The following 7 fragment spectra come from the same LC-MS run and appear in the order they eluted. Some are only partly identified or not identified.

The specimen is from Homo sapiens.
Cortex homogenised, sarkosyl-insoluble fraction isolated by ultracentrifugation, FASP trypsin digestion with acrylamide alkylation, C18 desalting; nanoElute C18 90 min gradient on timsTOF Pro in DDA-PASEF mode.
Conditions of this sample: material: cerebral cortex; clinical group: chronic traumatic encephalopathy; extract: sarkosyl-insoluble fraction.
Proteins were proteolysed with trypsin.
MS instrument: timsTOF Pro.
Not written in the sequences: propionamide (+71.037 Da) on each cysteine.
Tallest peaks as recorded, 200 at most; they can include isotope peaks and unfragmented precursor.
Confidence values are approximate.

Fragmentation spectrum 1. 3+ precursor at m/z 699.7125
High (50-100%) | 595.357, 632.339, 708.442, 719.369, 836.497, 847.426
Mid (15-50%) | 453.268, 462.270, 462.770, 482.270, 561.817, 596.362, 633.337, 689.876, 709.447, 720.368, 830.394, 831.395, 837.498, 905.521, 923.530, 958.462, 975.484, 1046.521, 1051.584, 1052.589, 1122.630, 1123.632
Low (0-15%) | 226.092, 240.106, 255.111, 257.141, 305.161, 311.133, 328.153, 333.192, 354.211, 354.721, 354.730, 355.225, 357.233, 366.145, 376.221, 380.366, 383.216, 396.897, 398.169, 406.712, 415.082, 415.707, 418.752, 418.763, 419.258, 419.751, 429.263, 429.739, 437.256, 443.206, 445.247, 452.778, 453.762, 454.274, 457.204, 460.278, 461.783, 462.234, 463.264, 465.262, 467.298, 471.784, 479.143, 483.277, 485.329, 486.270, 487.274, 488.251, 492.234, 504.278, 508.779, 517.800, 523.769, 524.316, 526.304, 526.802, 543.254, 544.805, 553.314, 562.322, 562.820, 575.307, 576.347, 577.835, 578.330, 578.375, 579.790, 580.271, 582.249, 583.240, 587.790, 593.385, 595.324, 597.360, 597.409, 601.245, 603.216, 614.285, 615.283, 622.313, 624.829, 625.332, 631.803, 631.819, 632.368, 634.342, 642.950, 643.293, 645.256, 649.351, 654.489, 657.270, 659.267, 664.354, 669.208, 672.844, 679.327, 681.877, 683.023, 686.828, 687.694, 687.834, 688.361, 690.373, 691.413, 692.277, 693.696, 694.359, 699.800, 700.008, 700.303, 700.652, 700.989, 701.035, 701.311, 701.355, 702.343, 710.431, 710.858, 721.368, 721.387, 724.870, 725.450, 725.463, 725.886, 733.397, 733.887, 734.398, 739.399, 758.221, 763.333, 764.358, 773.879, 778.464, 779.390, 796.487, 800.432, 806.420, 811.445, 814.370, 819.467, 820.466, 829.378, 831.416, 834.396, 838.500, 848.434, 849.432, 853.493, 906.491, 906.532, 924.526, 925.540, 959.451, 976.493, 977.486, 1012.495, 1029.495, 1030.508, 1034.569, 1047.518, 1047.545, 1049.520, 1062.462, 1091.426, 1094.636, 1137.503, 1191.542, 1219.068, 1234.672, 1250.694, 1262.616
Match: no reliable match

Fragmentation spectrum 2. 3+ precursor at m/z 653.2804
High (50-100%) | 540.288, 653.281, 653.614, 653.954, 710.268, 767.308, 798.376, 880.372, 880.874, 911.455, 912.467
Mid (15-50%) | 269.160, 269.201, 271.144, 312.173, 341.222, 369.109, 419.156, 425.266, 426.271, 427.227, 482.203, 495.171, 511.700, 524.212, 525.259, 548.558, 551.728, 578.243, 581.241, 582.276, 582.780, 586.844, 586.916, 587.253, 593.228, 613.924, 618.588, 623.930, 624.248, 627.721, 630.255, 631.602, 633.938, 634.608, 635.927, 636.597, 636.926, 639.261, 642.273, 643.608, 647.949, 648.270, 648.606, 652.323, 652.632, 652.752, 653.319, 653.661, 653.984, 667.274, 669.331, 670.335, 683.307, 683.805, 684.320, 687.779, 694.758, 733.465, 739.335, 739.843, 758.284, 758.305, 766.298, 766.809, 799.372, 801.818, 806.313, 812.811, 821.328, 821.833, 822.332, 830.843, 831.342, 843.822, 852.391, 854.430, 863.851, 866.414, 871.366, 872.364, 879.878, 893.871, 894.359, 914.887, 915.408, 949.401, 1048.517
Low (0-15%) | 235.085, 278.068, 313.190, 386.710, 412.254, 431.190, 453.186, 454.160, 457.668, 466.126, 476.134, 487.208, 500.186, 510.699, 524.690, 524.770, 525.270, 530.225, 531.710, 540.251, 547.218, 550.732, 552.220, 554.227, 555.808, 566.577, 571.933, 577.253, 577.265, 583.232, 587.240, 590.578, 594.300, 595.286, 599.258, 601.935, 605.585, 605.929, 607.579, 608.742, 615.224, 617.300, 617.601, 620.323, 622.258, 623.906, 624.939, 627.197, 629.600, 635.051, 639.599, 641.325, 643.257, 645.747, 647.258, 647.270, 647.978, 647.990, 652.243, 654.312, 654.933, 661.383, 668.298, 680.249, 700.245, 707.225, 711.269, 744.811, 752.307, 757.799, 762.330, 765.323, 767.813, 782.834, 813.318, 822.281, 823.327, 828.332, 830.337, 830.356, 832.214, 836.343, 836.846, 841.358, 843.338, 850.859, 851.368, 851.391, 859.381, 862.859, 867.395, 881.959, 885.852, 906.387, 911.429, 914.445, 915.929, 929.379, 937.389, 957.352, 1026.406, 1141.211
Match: no confident match

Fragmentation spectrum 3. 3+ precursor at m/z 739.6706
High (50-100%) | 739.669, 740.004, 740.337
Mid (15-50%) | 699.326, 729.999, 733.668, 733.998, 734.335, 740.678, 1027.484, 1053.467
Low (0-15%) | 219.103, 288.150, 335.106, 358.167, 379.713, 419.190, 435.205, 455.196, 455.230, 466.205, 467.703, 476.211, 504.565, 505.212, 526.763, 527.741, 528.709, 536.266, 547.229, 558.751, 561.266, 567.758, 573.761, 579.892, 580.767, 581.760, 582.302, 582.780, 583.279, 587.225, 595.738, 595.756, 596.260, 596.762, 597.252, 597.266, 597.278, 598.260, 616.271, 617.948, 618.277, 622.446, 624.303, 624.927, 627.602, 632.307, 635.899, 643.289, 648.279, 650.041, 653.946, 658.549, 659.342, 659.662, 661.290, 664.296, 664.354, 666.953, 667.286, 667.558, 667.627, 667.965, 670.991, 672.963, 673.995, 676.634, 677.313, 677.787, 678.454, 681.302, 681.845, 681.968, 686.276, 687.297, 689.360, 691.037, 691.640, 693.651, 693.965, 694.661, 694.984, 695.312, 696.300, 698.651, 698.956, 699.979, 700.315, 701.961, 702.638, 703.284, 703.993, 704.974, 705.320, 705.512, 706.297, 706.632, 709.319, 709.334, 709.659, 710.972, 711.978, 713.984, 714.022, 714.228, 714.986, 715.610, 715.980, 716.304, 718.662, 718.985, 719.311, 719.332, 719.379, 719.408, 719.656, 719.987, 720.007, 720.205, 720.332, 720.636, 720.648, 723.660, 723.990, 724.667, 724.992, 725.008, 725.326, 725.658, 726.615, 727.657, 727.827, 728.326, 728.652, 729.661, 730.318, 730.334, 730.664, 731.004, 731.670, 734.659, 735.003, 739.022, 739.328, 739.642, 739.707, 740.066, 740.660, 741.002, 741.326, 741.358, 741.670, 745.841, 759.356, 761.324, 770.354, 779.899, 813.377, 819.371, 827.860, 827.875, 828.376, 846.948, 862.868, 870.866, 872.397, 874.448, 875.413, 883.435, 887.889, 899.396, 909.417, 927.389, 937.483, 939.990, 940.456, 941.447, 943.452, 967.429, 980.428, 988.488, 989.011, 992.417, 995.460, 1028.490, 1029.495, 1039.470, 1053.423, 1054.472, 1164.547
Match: ISGASEKDIVHSGLAYTMER + an iron(III) ion in place of three protons (+52.911 Da) (site open) - about even, 40%
Explained peaks:
435.205,y3
582.780,y10++
595.756,b11++
596.260,b11++ iso1
596.762,b11++ iso2
597.266,b11++ iso3
632.307,y11++
672.963,y18+++
681.302,y5-H2O
699.326,y5
733.668,parent-H2O+++
733.998,parent-H2O+++ iso1
734.335,parent-H2O+++ iso2
739.669,parent+++
740.004,parent+++ iso1
740.337,parent+++ iso2
740.678,parent+++ iso3
770.354,y6
883.435,y7
940.456,y8
980.428,y17++
1027.484,y9
1028.490,y9 iso1
1029.495,y9 iso2
1164.547,y10

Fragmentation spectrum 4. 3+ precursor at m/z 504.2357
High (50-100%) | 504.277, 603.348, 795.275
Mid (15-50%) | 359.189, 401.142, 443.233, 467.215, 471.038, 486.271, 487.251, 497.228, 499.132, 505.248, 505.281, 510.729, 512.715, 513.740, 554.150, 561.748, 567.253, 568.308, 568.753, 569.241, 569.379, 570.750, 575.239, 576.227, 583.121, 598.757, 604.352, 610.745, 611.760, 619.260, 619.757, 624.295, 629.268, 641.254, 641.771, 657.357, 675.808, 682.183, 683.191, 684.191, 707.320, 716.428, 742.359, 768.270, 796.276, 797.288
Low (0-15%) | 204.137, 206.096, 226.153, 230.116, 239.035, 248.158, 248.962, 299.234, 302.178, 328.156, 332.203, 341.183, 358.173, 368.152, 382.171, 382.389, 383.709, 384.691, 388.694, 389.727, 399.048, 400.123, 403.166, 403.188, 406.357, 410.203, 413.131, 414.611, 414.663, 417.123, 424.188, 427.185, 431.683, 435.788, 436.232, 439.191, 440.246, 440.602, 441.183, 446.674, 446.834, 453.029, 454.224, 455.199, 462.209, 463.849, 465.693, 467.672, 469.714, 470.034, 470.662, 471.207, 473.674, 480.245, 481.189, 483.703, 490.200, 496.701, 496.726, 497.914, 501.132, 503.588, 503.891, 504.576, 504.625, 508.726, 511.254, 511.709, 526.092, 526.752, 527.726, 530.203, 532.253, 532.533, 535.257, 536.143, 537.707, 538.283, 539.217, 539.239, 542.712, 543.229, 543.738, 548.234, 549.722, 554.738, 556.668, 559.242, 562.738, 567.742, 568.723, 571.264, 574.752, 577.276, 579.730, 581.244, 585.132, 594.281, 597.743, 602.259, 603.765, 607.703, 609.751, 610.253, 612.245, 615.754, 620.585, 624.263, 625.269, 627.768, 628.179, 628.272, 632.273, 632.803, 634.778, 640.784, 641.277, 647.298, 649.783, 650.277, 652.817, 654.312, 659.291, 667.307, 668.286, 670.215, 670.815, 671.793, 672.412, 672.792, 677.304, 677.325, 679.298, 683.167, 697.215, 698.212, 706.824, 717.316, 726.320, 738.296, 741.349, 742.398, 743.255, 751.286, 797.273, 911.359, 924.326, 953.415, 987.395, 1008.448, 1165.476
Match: VLDDGELLVQQTK plus an iron(III) ion in place of three protons (+52.911 Da), site not determined - about even, 40%
Explained peaks:
248.158,y2
302.178,y5++
359.189,y3-NH3
486.271,y4-H2O
487.251,y4-NH3
603.348,y5
604.352,y5 iso1
641.254,y11-NH3++
649.783,y11++
682.183,b6
683.191,b6 iso1
716.428,y6
795.275,b7
796.276,b7 iso1
797.273,b7 iso2

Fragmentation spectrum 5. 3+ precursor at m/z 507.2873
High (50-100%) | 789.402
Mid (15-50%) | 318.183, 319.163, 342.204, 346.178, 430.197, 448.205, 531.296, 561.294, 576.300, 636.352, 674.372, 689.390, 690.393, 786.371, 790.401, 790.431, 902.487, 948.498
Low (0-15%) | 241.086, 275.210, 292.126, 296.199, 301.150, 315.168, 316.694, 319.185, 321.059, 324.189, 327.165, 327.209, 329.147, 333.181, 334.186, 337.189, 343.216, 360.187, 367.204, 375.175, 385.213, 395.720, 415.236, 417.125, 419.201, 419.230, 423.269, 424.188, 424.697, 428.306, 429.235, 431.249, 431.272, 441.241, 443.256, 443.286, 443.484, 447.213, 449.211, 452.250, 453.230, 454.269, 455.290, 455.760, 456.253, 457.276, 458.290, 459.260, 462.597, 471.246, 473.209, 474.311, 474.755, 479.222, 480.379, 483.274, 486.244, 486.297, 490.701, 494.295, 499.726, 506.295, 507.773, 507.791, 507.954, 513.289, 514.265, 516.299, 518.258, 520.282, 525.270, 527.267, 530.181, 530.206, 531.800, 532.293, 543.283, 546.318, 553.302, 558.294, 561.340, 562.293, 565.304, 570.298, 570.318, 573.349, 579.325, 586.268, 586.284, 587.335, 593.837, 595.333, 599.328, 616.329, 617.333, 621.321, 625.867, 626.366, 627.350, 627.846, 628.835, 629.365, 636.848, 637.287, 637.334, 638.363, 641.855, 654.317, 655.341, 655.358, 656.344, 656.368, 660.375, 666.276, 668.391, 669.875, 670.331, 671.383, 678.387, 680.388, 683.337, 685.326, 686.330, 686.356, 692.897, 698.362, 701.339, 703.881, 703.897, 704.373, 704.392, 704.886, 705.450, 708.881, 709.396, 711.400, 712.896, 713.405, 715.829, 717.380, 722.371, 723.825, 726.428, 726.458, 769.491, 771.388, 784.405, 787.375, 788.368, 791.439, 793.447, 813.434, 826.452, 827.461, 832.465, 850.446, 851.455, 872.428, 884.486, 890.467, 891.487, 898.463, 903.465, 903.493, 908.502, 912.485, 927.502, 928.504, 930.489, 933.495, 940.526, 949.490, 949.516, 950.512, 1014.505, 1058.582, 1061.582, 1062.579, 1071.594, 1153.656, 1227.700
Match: LYS[-18.0106]ILGTTLKDEGK - highly likely, 85%
Elemental formula: C69H114N16O22
Theoretical neutral mass: 1518.8294 Da
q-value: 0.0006
Protein match: WD repeat-containing protein 1 (WDR1, O75083)
Taxon: Homo sapiens
Explained peaks:
296.199,int(S[-18.0106]IL)
315.168,y3-H2O
318.183,a3
319.185,a3 iso1
333.181,y3
346.178,b3
395.720,y7++
415.236,y12+++
430.197,y4-H2O
448.205,y4
449.211,y4 iso1
459.260,b4
474.755,y9++
531.296,y10++
531.800,y10++ iso1
558.294,y5-H2O
576.300,y5
579.325,y11-NH3++
629.365,b6
689.390,y6
690.393,y6 iso1
703.881,y13++
790.431,y7
791.439,y7 iso1
891.487,y8
930.489,y9-H2O
948.498,y9
1061.582,y10
1062.579,y10 iso1

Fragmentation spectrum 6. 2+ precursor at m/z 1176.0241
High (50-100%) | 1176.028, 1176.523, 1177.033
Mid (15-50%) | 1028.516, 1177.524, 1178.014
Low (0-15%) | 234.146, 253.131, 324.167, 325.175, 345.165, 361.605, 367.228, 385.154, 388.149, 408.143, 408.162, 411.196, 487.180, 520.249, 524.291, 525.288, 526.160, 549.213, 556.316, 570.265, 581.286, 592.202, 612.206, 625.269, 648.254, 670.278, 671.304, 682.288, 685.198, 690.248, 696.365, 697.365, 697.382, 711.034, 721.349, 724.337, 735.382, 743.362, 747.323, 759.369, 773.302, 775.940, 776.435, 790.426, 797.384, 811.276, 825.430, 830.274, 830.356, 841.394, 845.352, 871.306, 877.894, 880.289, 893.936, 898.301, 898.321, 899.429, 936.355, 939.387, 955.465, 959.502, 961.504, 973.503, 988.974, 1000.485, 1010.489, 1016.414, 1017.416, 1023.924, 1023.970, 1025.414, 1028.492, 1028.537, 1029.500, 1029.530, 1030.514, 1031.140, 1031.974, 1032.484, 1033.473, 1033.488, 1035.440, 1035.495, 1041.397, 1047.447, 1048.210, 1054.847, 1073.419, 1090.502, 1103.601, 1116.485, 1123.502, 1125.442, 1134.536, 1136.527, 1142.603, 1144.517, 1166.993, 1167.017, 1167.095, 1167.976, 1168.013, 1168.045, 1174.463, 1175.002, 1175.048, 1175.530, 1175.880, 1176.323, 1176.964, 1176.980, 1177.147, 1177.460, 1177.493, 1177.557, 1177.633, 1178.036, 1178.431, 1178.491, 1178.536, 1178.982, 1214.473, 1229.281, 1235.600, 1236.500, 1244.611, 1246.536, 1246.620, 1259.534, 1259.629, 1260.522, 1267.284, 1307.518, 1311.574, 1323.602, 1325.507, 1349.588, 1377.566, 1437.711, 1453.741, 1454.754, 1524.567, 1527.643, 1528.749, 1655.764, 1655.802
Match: CNPYM[+15.9949]DSPQSIGFQATISAPH - almost certain, 98%
Elemental formula: C101H151N27O34S2
Theoretical neutral mass: 2350.0358 Da
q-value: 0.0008
Protein match: Protein-L-isoaspartate(D-aspartate) O-methyltransferase (PCMT1, P22061)
Taxon: Homo sapiens
Explained peaks:
253.131,y2
324.167,y3
408.162,int(PYM[+15.9949])
411.196,y4
524.291,y5
549.213,b4
696.365,y7
811.276,b6
880.289,b7-H2O
898.301,b7
1010.489,y10-H2O
1028.516,y10
1031.974,y19++
1032.484,y19++ iso1
1167.017,parent-H2O++
1176.028,parent++
1176.523,parent++ iso1
1177.033,parent++ iso2
1259.534,b11-CH4SO
1453.741,y14
1454.754,y14 iso1
1527.643,b13
1655.802,y16

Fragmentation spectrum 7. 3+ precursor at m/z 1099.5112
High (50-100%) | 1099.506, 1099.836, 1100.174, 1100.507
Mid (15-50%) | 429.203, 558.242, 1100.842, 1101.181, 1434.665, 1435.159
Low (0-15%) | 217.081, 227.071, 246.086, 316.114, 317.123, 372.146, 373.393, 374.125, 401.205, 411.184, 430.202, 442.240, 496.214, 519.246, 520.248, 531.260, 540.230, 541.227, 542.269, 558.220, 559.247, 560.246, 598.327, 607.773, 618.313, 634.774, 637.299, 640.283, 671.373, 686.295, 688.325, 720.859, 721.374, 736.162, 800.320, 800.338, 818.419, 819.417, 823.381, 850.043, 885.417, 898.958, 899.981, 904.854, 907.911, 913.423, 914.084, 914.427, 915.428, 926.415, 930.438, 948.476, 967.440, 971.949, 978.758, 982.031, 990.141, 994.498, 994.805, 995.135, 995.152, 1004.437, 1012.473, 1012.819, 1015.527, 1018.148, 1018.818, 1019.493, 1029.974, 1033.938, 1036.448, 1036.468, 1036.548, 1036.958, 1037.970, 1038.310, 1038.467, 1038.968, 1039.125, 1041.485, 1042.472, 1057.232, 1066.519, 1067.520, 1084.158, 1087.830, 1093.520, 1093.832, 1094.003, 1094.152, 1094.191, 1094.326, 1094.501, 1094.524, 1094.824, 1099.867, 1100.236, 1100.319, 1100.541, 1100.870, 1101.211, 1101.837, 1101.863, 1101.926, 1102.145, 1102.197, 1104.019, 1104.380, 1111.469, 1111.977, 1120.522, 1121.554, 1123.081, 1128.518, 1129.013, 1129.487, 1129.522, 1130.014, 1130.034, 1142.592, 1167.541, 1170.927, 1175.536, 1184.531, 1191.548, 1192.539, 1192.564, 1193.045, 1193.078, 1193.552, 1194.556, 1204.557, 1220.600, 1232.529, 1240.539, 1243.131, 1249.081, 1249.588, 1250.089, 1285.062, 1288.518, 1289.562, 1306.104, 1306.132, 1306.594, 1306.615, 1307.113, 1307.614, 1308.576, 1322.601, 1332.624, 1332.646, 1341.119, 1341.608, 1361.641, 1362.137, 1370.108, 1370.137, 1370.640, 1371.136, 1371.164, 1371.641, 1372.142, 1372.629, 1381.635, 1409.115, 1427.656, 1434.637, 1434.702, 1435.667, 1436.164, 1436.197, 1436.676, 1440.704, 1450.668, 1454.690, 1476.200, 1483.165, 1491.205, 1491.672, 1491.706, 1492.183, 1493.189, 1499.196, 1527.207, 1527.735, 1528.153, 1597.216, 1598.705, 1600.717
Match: DEALEQNIQALEEN[+0.9840]HQTQEQESLVQEDK - about even, 45%; else DEALEQNIQALEENHQ[+0.9840]TQEQESLVQEDK - less likely, 15%; else DEALEQNIQALEENHQTQ[+0.9840]EQESLVQEDK - less likely, 10%; else DEALEQNIQALEENHQTQEQ[+0.9840]ESLVQEDK - less likely, 10%
The fragments leave the site open.
Protein match: Microtubule-associated protein 1A (MAP1A, P78559)
Taxon: Homo sapiens
Explained peaks (first sequence):
217.081,a2
316.114,b3
401.205,y7-NH3++
411.184,b4-H2O
429.203,b4
519.246,y4
540.230,b5-H2O
558.242,b5
559.247,b5 iso1
560.246,b5 iso2
618.313,y5
686.295,b6
800.338,b7
818.419,y7
819.417,y7 iso1
913.423,b8
914.427,b8 iso1
930.438,y8-NH3
971.949,y16++
1018.148,y26+++
1036.448,y17++
1036.958,y17++ iso1
1041.485,b9
1093.520,parent-H2O+++
1093.832,parent-NH3+++
1099.506,parent+++
1099.836,parent+++ iso1
1100.174,parent+++ iso2
1100.507,parent+++ iso3
1128.518,y19++
1129.013,y19++ iso1
1129.522,y19++ iso2
1130.014,y19++ iso3
1175.536,b20++
1192.539,y20++
1193.045,y20++ iso1
1204.557,y10
1249.081,y21++
1249.588,y21++ iso1
1250.089,y21++ iso2
1306.104,y22++
1306.594,y22++ iso1
1306.615,y22++ iso1
1307.113,y22++ iso2
1307.614,y22++ iso3
1332.646,y11
1361.641,y23-NH3++
1362.137,y23-NH3++ iso1
1370.137,y23++
1370.640,y23++ iso1
1371.136,y23++ iso2
1371.641,y23++ iso3
1434.665,y24++
1435.159,y24++ iso1
1435.667,y24++ iso2
1436.164,y24++ iso3
1491.205,y25++
1491.706,y25++ iso1
1598.705,b14